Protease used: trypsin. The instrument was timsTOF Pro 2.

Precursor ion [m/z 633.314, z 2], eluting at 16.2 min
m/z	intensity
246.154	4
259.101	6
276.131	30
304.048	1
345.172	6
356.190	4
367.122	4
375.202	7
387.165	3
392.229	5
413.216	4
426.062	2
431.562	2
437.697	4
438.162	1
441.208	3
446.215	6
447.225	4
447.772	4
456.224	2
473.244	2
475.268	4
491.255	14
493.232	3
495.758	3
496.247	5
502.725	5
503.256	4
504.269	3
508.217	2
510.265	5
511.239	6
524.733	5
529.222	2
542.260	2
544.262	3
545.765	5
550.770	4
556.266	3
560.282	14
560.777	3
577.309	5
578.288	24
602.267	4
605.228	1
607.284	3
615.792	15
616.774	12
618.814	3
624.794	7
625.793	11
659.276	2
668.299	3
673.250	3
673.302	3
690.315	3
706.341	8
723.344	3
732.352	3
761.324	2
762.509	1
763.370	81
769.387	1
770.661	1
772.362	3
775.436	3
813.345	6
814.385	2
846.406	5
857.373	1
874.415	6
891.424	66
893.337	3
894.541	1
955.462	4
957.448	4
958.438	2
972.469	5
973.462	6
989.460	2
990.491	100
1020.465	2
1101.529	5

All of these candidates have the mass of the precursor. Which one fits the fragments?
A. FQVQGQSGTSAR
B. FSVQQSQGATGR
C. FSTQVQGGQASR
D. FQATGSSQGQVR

Choice A (FQVQGQSGTSAR). b and y ions matched in the spectrum: 14 for A, 0 for B, 0 for C and 3 for D.

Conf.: 0.99
Fragment ions: 990.491: y10; 763.370: y8; 891.424: y9; 276.131: b2; 578.288: y6; 491.255: y5; 560.282: b5; 706.341: y7; 375.202: b3; 624.794: parent-NH3++; 446.215: y9++; 874.415: y9-NH3; 973.462: y10-NH3; 972.469: y10-H2O; 1101.529: y11-NH3; 550.770: y11-H2O++; 246.154: y2; 437.697: y9-NH3++; 356.190: internal QVQ; 503.256: b4; 475.268: a4; 495.758: y10++; 473.244: y5-H2O; 1020.465: b10; 814.385: b8-H2O